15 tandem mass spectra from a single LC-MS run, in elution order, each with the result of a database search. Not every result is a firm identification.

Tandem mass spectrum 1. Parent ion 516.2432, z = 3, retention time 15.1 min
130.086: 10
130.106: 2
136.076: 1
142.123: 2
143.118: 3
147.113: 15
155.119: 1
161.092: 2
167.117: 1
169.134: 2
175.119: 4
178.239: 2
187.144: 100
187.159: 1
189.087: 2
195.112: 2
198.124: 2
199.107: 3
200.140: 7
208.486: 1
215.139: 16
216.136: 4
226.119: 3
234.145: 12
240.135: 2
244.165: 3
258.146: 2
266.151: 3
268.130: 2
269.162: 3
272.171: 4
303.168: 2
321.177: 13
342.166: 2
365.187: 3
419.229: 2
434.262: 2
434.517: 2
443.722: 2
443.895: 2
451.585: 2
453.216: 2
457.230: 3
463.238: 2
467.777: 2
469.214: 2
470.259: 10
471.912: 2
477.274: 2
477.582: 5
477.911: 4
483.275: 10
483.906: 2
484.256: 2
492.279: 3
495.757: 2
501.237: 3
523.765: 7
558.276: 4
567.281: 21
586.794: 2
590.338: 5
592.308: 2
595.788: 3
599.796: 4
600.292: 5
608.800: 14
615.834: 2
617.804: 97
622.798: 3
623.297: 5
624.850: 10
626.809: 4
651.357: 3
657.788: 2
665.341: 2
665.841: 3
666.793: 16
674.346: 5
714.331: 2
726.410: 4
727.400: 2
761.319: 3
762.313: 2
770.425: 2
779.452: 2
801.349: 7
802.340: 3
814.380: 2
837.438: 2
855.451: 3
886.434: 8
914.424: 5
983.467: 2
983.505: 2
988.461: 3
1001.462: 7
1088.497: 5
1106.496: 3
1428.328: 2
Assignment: TLTSGSRES(+79.97)NISSK [0.70] / TLTSGS(+79.97)RESNISSK [0.25]
Protein's organism: Mus musculus
Peak assignments (top candidate):
ion	m/z
y_1	147.113
y_2	234.145
y_3	321.177
y_3²⁺	161.092
y_4	434.262
y_12²⁺	666.793
b_2	215.139
y_1-NH3	130.086
y_2-H2O	216.136
y_3-H2O	303.168
y_10-H3PO4²⁺	523.765
y_11-H3PO4²⁺	567.281
y_12-H3PO4²⁺	617.804
y_12-H2O²⁺	657.788
y_13-H3PO4²⁺	674.346
y_13-H2O²⁺	714.331
a_2	187.144
internal TS	189.087

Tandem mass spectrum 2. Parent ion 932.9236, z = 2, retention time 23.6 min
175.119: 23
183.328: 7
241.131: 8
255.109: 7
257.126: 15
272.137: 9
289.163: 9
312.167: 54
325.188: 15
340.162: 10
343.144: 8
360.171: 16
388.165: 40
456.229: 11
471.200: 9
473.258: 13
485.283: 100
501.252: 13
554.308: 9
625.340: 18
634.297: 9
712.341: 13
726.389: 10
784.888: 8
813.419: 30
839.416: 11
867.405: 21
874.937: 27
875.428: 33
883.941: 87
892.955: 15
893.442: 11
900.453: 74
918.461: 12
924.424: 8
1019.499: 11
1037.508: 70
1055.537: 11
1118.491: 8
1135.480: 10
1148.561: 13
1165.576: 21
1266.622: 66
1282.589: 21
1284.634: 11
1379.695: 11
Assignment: AGAGMITQHSSTAS(+79.97)PVNR [0.99]
Explained intensity: 71%; Protein's organism: Mus musculus; Residues whose order the peaks leave open: A1-G4, T7-Q8, S10-S14, P15-V16
Peak assignments:
ion	m/z
y_1	175.119
y_2	289.163
y_4	485.283
y_10	1135.480
b_4	257.126
b_5	388.165
b_6	501.252
b_9	867.405
y_2-NH3	272.137
y_5-H3PO4	554.308
y_6-H3PO4	625.340
y_7-H3PO4	726.389
y_8-H3PO4	813.419
y_9-H3PO4	900.453
y_10-H3PO4	1037.508
y_11-H3PO4	1165.576
y_12-H3PO4	1266.622
y_13-H3PO4	1379.695
b_8-H2O	712.341
b_14-H3PO4	1282.589
a_5	360.171
a_6	473.258
a_9	839.416
precursor-H3PO4²⁺	883.941
precursor-NH3²⁺	924.424

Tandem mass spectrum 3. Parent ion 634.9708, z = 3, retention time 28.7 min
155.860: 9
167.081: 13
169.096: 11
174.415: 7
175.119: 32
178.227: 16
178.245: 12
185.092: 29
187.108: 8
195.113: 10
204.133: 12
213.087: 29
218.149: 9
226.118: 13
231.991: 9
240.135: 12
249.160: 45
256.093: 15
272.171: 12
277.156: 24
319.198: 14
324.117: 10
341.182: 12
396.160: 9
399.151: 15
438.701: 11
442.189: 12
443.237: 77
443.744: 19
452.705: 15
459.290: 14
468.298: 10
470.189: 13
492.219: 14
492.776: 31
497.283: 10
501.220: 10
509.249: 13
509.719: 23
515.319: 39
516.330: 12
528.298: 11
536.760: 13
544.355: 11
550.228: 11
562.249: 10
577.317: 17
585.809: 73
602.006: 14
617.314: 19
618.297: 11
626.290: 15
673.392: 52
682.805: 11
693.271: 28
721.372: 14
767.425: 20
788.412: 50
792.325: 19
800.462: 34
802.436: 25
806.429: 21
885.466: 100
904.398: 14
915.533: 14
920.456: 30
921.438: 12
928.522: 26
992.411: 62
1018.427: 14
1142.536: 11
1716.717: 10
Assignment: KSHSS(+79.97)PSLNPDASPVTAK [0.60] / KS(+79.97)HSSPSLNPDASPVTAK [0.20] / KSHS(+79.97)SPSLNPDASPVTAK [0.20]
Protein's organism: Mus musculus
Peak assignments (top candidate):
ion	m/z
y_2	218.149
y_3	319.198
y_5	515.319
y_7	673.392
y_8	788.412
y_9	885.466
y_9²⁺	443.237
b_7²⁺	396.160
b_8	904.398
b_8²⁺	452.705
b_9	1018.427
b_9²⁺	509.719
y_5-H2O²⁺	249.160
b_5-H3PO4	509.249
b_8-H3PO4	806.429
b_9-H3PO4	920.456

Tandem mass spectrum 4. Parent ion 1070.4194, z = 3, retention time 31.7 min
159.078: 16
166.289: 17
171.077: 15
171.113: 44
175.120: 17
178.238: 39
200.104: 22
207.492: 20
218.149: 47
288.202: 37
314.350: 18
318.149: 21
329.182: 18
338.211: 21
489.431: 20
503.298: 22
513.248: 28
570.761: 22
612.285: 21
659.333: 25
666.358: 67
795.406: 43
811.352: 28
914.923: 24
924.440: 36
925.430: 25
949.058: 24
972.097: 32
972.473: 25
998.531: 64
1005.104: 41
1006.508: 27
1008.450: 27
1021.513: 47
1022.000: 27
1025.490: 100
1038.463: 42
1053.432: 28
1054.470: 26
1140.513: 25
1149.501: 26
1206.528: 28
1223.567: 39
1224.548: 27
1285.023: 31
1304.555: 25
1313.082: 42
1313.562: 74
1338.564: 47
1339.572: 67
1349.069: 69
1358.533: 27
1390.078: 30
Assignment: GLM(+15.99)AGGRPEGQYS(+79.97)EDEDT(+79.97)DTEEYREAK [0.60] / GLM(+15.99)AGGRPEGQY(+79.97)SEDEDT(+79.97)DTEEYREAK [0.30]
Protein's organism: Mus musculus
Peak assignments (top candidate):
ion	m/z
y_2	218.149
y_4	503.298
y_5	666.358
y_6	795.406
y_7	924.440
y_8	1025.490
y_8²⁺	513.248
y_9	1140.513
y_9²⁺	570.761
b_2	171.113
b_3	318.149
b_7	659.333
y_3-H2O	329.182
y_8-NH3	1008.450
y_10-H3PO4	1223.567
y_10-H3PO4²⁺	612.285
y_11-H3PO4	1338.564
b_10-NH3	925.430
b_11-CH4SO	1006.508
y_11-H3PO4 13C	1339.572

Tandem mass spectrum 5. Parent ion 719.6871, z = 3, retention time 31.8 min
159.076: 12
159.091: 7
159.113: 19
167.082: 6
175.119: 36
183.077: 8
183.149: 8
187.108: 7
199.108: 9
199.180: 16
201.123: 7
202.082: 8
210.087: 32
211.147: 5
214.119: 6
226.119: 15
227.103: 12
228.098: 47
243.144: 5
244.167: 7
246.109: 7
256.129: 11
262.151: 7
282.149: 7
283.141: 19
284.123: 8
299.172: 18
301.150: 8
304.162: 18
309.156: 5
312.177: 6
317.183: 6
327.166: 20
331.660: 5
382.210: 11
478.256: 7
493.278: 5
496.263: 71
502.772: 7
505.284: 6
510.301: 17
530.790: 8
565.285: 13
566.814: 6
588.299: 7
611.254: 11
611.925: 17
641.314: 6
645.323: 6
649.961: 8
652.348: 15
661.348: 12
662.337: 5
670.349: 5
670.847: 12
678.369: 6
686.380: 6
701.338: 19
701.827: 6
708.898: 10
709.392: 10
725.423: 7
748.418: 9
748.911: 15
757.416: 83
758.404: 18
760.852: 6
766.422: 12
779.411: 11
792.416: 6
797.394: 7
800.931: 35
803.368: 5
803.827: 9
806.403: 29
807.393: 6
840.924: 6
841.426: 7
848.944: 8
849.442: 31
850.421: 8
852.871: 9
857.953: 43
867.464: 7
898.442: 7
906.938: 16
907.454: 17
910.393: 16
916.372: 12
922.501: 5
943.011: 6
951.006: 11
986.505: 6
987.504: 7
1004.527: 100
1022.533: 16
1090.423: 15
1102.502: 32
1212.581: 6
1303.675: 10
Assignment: ASSVNSPLGNKPQTLS(+79.97)PSHR [0.99]
Explained intensity: 55%; Protein's organism: Mus musculus; Residues whose order the peaks leave open: A1-S2, N5-S6, P7-L8, G9-K11, P12-S16, P17-S18
Peak assignments:
ion	m/z
y_1	175.119
y_2	312.177
y_4	496.263
y_9	1102.502
y_12²⁺	701.338
y_14²⁺	806.403
y_16²⁺	906.938
b_2	159.076
b_3	246.109
y_4-H2O	478.256
y_5-H3PO4	565.285
y_6-H3PO4	678.369
y_7-H3PO4	779.411
y_9-H3PO4	1004.527
y_9-H3PO4²⁺	502.772
y_10-H2O	1212.581
y_10-H3PO4²⁺	566.814
y_12-H3PO4	1303.675
y_12-H3PO4²⁺	652.348
y_14-H3PO4²⁺	757.416
y_14-H2O²⁺	797.394
y_15-H3PO4²⁺	800.931
y_16-H3PO4²⁺	857.953
y_18-H3PO4²⁺	951.006
b_3-H2O	228.098
b_4-H2O	327.166
internal SV-CO	159.113
internal SV	187.108
internal NS	202.082
internal VN	214.119
internal PQ	226.119
internal NK	243.144
internal SVN-H2O	283.141
internal SVN	301.150
internal PLGN	382.210
internal PLGNK	510.301

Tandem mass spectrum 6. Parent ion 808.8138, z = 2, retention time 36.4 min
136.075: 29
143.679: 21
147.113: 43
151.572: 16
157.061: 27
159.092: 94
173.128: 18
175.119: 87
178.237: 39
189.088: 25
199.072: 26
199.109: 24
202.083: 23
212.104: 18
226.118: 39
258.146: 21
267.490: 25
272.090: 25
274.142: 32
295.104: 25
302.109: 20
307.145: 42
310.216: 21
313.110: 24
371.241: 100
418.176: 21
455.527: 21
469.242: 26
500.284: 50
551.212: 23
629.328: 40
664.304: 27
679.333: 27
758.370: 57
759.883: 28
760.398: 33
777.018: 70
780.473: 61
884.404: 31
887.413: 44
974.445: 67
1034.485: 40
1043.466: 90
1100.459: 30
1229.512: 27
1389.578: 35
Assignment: SSDWS(+79.97)SEEEEPVR [0.85] / SS(+79.97)DWSSEEEEPVR [0.05]
Explained intensity: 40%; Protein's organism: Mus musculus; Residues whose order the peaks leave open: S1-S5, P11-V12
Peak assignments (top candidate):
ion	m/z
y_1	175.119
y_3	371.241
y_4	500.284
y_5	629.328
y_6	758.370
y_7	887.413
y_8	974.445
y_9-H3PO4	1043.466
b_2-H2O	157.061
b_3-H2O	272.090
imm. W	159.092

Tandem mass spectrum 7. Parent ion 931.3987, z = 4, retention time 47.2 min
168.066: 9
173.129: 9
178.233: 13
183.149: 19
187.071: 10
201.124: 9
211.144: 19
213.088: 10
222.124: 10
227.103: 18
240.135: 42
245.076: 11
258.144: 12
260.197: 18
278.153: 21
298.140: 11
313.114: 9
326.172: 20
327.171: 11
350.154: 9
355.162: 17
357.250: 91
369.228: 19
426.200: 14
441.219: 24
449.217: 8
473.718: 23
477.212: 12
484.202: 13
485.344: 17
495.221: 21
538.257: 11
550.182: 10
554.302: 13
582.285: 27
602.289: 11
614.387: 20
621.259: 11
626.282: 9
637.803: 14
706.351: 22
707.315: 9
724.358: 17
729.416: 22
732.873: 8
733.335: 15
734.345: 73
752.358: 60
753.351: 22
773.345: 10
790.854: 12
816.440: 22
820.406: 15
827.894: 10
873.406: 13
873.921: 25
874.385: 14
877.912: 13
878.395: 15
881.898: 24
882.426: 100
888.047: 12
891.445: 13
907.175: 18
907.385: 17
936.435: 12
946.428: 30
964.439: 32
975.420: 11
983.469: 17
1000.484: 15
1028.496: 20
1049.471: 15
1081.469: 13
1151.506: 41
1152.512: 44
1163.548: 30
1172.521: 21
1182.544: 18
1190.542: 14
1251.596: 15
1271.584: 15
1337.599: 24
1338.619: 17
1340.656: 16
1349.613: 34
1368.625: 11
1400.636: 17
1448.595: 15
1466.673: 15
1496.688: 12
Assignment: EKEDLHPDPEVQS(+79.97)AKDETFGEYS(+79.97)DSDEKPLK [0.70] / EKEDLHPDPEVQSAKDET(+79.97)FGEYS(+79.97)DSDEKPLK [0.20] / EKEDLHPDPEVQS(+79.97)AKDETFGEYSDS(+79.97)DEKPLK [0.05]
Protein's organism: Mus musculus
Peak assignments (top candidate):
ion	m/z
y_2	260.197
y_3	357.250
y_4	485.344
y_5	614.387
y_6	729.416
y_7	816.440
b_2	258.144
b_6	752.358
b_8	964.439
b_10	1190.542
y_10-H3PO4²⁺	582.285
y_12-H3PO4	1349.613
y_13-H3PO4	1496.688
b_2-H2O	240.135
b_4-H2O	484.202
b_6-H2O	734.345
b_8-H2O	946.428
b_8-H2O²⁺	473.718
b_10-H2O	1172.521
b_11-H2O	1271.584
b_12-NH3	1400.636
b_21-H3PO4²⁺	1182.544
b_25-H3PO4²⁺	1448.595
a_6	724.358
internal PEV	326.172
internal EDLH	495.221

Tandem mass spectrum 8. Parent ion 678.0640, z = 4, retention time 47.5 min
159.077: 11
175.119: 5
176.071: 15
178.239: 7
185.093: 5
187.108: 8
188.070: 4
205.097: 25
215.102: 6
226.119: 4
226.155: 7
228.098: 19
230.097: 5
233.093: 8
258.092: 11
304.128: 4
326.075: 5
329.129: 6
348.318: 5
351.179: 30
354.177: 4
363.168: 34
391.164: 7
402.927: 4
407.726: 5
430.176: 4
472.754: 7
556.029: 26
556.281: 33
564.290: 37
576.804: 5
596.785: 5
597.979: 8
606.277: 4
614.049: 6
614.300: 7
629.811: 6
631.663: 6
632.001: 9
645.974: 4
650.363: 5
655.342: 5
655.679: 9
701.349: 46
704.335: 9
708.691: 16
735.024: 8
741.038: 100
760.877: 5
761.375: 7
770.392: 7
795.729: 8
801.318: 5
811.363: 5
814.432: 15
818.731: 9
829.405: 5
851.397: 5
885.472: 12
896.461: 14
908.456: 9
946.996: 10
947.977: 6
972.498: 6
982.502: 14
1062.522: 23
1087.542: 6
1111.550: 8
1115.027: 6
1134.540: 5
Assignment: SAS(+79.97)YPC(+57.02)ATPRPGAPETTALHGGFQR [0.90] / S(+79.97)ASYPC(+57.02)ATPRPGAPETTALHGGFQR [0.10]
Explained intensity: 59%; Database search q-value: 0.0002; Protein's organism: Mus musculus; Residues whose order the peaks leave open: S1-A2, P9-T17, G21-Q24
Peak assignments (top candidate):
ion	m/z
y_1	175.119
y_5	564.290
y_6	701.349
y_6²⁺	351.179
y_7	814.432
y_7²⁺	407.726
y_8	885.472
y_17²⁺	896.461
y_17³⁺	597.979
y_18²⁺	946.996
y_18³⁺	631.663
y_19²⁺	982.502
y_19³⁺	655.342
y_20²⁺	1062.522
y_20³⁺	708.691
y_21³⁺	741.038
b_2	159.077
b_3	326.075
y_15-NH3²⁺	761.375
b_3-H3PO4	228.098
b_4-H3PO4	391.164
internal GF	205.097
internal PGA	226.119
internal PC(+57.02)-CO	230.097
internal PC(+57.02)	258.092
internal PC(+57.02)A	329.129
internal PC(+57.02)AT	430.176
y_18³⁺ 13C	632.001
y_19³⁺ 13C	655.679

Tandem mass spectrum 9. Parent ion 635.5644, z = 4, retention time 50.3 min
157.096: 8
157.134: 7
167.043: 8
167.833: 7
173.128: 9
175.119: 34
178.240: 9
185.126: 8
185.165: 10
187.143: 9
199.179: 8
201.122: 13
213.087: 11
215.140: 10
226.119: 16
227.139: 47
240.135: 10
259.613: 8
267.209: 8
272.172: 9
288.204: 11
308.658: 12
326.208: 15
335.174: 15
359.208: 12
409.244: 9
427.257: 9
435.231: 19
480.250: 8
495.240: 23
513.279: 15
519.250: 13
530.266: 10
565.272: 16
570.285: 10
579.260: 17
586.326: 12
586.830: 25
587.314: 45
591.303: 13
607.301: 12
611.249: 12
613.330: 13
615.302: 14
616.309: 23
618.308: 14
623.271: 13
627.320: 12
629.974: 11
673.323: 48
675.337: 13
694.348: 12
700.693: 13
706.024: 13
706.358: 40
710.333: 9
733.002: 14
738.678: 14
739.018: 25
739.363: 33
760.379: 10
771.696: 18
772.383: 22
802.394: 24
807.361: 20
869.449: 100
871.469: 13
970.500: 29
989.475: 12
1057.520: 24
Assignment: (+42.01)-ALVTVSRS(+79.97)PPASGHSTPVGPTQDR [0.75] / (+42.01)-ALVTVS(+79.97)RSPPASGHSTPVGPTQDR [0.15] / (+42.01)-ALVTVSRSPPAS(+79.97)GHSTPVGPTQDR [0.05]
Protein's organism: Mus musculus
Peak assignments (top candidate):
ion	m/z
y_1	175.119
y_4	519.250
y_5	616.309
y_5²⁺	308.658
y_6	673.323
y_7	772.383
y_8	869.449
y_8²⁺	435.231
y_9	970.500
y_10	1057.520
y_16²⁺	802.394
y_21³⁺	738.678
y_22³⁺	771.696
y_23⁴⁺	607.301
b_2	227.139
b_3	326.208
b_4	427.257
b_4-H2O	409.244
y_21³⁺ 13C	739.018

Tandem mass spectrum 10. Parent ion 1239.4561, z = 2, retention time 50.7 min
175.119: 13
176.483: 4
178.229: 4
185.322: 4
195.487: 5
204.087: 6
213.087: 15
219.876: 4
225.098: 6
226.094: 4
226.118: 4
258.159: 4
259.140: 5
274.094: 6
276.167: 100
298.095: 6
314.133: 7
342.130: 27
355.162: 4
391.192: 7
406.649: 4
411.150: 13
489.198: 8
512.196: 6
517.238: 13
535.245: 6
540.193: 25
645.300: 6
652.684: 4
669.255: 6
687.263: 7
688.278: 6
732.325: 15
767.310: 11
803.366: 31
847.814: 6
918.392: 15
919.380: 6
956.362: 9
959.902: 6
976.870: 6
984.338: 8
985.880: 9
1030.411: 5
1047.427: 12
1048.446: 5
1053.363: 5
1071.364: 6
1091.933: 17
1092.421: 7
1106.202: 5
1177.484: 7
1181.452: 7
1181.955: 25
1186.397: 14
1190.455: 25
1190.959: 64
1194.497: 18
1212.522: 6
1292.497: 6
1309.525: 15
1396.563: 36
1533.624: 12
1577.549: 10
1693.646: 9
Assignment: (-17.03)-QSPDEFC(+57.02)HSDFEDASQGS(+79.97)DTR [0.55] / (-17.03)-QSPDEFC(+57.02)HSDFEDAS(+79.97)QGSDTR [0.35]
Protein's organism: Mus musculus
Peak assignments (top candidate):
ion	m/z
y_1	175.119
y_2	276.167
y_3	391.192
b_4	411.150
b_5	540.193
b_6	687.263
b_8	984.338
b_10	1186.397
b_13	1577.549
y_2-H2O	258.159
y_2-NH3	259.140
y_5-H3PO4	517.238
y_6-H3PO4	645.300
y_7-H3PO4	732.325
y_8-H3PO4	803.366
y_9-H3PO4	918.392
y_10-H3PO4	1047.427
y_11-H3PO4	1194.497
y_12-H3PO4	1309.525
y_13-H3PO4	1396.563
y_14-H3PO4	1533.624
y_14-H3PO4²⁺	767.310
y_15-H3PO4	1693.646
b_6-H2O	669.255
b_9-H2O	1053.363
a_5	512.196
precursor-H3PO4²⁺	1190.455
internal PD	213.087
internal HS	225.098
internal C(+57.02)H	298.095
internal PDE	342.130
internal PDEF	489.198
precursor-H3PO4²⁺ 13C	1190.959

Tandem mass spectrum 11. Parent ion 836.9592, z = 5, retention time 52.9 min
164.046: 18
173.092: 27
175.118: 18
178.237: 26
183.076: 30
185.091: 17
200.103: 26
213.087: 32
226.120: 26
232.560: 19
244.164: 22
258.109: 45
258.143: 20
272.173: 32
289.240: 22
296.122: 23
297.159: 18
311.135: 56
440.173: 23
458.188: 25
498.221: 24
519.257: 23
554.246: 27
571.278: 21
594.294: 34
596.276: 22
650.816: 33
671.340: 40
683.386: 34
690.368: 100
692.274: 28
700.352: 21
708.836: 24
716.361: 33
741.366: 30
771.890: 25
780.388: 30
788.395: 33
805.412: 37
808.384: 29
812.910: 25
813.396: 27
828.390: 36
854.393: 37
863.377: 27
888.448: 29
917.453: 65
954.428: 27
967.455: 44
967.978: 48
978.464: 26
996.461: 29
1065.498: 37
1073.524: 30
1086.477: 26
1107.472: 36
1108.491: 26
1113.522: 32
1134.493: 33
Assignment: EAQELGS(+79.97)PEDRLQDSSDPDTGSEEEVSSRLS(+79.97)PPHSPR [0.45] / EAQELGSPEDRLQDS(+79.97)SDPDTGSEEEVSSRLS(+79.97)PPHSPR [0.10] / EAQELGSPEDRLQDSS(+79.97)DPDTGSEEEVSSRLS(+79.97)PPHSPR [0.10] / EAQELGS(+79.97)PEDRLQDSSDPDTGSEEEVSS(+79.97)RLSPPHSPR [0.05]
Peak assignments (top candidate):
ion	m/z
y_1	175.118
y_2	272.173
y_5²⁺	297.159
y_6	690.368
y_11²⁺	650.816
y_12²⁺	700.352
y_15³⁺	596.276
b_4	458.188
b_5	571.278
y_14-H3PO4²⁺	780.388
y_16-H3PO4²⁺	888.448
y_18-H3PO4²⁺	967.455
y_20-H3PO4²⁺	1073.524
b_2-H2O	183.076
b_3-H2O	311.135
b_4-H2O	440.173
b_5-NH3	554.246
a_2	173.092

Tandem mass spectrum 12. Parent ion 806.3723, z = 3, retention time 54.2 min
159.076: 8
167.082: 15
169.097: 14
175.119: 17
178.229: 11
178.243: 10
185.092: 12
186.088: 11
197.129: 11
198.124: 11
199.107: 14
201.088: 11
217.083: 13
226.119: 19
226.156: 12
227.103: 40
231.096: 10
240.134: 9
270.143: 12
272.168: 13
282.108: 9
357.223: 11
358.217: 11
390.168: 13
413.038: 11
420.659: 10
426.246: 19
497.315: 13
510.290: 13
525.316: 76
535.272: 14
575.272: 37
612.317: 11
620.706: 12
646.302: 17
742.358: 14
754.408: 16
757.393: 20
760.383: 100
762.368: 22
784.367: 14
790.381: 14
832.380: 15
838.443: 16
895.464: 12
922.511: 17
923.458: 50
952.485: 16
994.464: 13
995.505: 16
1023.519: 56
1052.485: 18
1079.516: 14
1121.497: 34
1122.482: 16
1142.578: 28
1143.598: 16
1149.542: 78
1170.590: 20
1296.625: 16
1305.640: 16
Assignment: RTVS(+79.97)VPSEGQFPEYPQEGTTK [0.95]
Explained intensity: 62%; Protein's organism: Mus musculus; Residues whose order the peaks leave open: R1-V3, S4-Q10, P15-Q16, E17-K21
Peak assignments:
ion	m/z
y_5	535.272
y_7	760.383
y_8	923.458
y_9	1052.485
y_10	1149.542
y_10²⁺	575.272
y_11	1296.625
b_3	357.223
b_10	1121.497
y_6-NH3	646.302
y_20-NH3²⁺	1122.482
b_4-H3PO4	426.246
b_5-H3PO4	525.316
b_8-H3PO4	838.443
b_9-H3PO4	895.464
b_10-H3PO4	1023.519
b_11-H3PO4	1170.590
internal GT	159.076
internal PS-H2O	167.082
internal PS	185.092
internal GQ	186.088
internal VP	197.129
internal PQ-CO	198.124
internal PE-CO	199.107
internal SE	217.083
internal PQ	226.119
internal PE	227.103
internal PEY	390.168

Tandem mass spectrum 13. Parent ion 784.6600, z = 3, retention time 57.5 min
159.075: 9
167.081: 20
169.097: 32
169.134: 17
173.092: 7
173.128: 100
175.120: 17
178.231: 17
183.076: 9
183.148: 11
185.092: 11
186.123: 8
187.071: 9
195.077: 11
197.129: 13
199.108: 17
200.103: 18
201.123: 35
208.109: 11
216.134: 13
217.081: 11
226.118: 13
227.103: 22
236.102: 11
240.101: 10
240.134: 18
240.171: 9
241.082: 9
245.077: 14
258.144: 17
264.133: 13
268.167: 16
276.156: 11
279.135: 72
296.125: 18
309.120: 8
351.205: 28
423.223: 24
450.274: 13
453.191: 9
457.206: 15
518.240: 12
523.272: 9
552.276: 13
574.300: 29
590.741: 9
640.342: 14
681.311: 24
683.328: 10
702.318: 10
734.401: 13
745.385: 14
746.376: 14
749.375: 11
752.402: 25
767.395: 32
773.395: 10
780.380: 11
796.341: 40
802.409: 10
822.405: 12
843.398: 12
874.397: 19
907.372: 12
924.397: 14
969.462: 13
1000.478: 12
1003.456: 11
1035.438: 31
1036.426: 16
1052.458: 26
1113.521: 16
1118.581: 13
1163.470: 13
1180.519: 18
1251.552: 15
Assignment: SLSSGFS(+79.97)PEEAQQQDEEFEK [0.75] / SLSS(+79.97)GFSPEEAQQQDEEFEK [0.10] / SLS(+79.97)SGFSPEEAQQQDEEFEK [0.10]
Protein's organism: Mus musculus
Peak assignments (top candidate):
ion	m/z
y_2	276.156
y_3	423.223
y_4	552.276
y_5	681.311
y_6	796.341
y_7	924.397
y_8	1052.458
y_9	1180.519
y_10	1251.552
b_2	201.123
y_2-H2O	258.144
y_7-NH3	907.372
y_8-NH3	1035.438
b_9-H3PO4	874.397
a_2	173.128
internal EAQQ	457.206

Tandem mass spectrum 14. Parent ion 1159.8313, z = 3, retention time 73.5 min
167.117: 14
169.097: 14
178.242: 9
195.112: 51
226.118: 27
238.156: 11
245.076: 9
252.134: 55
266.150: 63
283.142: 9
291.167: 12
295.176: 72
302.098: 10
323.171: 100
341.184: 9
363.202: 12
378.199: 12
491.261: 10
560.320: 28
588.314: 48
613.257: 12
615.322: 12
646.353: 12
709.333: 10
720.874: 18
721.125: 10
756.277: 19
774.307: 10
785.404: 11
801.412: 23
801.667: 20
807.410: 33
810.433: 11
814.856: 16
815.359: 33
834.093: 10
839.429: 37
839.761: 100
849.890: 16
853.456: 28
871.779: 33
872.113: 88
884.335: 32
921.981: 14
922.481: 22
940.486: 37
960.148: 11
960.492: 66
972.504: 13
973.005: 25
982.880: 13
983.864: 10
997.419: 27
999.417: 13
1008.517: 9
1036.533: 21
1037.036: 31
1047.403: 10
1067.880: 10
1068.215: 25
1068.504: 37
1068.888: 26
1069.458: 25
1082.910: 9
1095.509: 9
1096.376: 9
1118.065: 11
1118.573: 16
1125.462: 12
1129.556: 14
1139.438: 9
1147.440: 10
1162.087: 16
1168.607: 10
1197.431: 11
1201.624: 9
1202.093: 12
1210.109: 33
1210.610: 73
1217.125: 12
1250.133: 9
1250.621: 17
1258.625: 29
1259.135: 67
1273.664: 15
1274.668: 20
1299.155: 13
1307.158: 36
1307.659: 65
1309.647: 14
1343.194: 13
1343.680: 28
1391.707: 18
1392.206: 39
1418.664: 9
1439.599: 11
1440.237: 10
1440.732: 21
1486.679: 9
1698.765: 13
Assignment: VKAS(+79.97)PITNDGEDEFVPSDGLDKDEY(+79.97)AFSSGK [0.35] / VKAS(+79.97)PIT(+79.97)NDGEDEFVPSDGLDKDEYAFSSGK [0.10] / VKAS(+79.97)PITNDGEDEFVPS(+79.97)DGLDKDEYAFSSGK [0.10]
Peak assignments (top candidate):
ion	m/z
y_3	291.167
y_4	378.199
y_12	1439.599
b_21-NH3²⁺	1125.462

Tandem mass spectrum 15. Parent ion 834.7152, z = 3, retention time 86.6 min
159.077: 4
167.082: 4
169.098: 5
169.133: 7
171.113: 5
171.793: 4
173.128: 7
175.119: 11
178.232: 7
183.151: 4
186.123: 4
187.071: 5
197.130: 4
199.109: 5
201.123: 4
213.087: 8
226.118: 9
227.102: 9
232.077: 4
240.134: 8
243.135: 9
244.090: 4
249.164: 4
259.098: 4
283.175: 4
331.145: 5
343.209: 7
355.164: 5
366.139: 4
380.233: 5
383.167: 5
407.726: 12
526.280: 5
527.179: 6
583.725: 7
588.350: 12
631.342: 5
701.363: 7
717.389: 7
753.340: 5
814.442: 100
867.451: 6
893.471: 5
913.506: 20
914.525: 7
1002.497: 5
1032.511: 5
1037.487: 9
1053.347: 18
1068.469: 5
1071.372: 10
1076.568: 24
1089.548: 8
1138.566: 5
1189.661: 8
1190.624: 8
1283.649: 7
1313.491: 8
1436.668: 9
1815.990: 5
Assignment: QNSATES(+79.97)ADSIEIYVPEAQTRL [0.40] / QNSATESADS(+79.97)IEIYVPEAQTRL [0.20] / QNSAT(+79.97)ESADSIEIYVPEAQTRL [0.20] / QNS(+79.97)ATESADSIEIYVPEAQTRL [0.15]
Protein's organism: Mus musculus
Peak assignments (top candidate):
ion	m/z
y_5	588.350
y_6	717.389
y_7	814.442
y_7²⁺	407.726
y_8	913.506
y_9	1076.568
y_10	1189.661
b_10	1071.372
b_12	1313.491
y_3-H2O²⁺	186.123
y_18-H3PO4²⁺	1002.497
y_21-H3PO4²⁺	1138.566
b_4-H2O	383.167
b_10-H2O	1053.347
internal SA	159.077
internal VP-CO	169.133
internal SI-CO	173.128
internal AD	187.071
internal VP	197.130
internal PE-CO	199.109
internal SI	201.123
internal PE	227.102
internal IE	243.135

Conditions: Sample species: Mus musculus. The sample: strain: C57; material: sensorimotor cortex homogenate; treatment: monomeric alpha-synuclein (control); time: 3 months post-injection; extract: phosphopeptide enrichment (PolyMAC). Digestion: trypsin. For these measurements the instrument was Orbitrap Fusion Lumos and fragmentation was done by HCD.